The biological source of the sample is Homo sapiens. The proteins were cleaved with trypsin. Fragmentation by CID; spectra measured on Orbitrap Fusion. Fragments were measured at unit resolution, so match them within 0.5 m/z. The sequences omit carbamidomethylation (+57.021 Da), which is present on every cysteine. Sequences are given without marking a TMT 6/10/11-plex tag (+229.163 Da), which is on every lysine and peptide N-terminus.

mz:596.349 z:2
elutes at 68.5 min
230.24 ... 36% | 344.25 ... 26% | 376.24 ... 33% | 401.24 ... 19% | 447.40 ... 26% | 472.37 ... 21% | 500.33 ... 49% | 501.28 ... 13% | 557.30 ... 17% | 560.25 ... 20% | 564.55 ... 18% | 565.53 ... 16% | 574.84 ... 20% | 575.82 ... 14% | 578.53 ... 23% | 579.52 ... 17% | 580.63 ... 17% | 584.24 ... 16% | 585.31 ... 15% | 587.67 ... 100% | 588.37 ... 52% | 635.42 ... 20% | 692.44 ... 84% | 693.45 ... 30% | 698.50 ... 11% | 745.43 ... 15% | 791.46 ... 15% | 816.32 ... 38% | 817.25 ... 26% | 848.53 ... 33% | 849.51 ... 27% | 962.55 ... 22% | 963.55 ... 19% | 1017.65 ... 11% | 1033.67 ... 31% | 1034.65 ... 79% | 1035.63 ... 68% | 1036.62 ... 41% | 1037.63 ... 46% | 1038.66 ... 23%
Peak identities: 344.25 b1 | 376.24 y1 | 401.24 b2 | 447.40 y2 | 472.37 a3 | 500.33 b3 | 501.28 b3 13C | 557.30 b4 | 578.53 y3 | 587.67 p-H2O++ | 635.42 y4 | 692.44 y5 | 693.45 y5 13C | 745.43 b6 | 791.46 y6 | 816.32 b7 | 817.25 b7 13C | 848.53 y7
Likeliest peptide: NGVGGMAK, firm, 99%
Elemental formula: C45[13C]8H92N12[15N]2O14S
Theoretical neutral mass: 1190.6847 Da
Intensity explained: 49%
From protein: Desmoglein-2 (DSG2, Q14126)
Residues: 685-692
Measured neutral mass: 1190.683 Da
Order taken from the database: none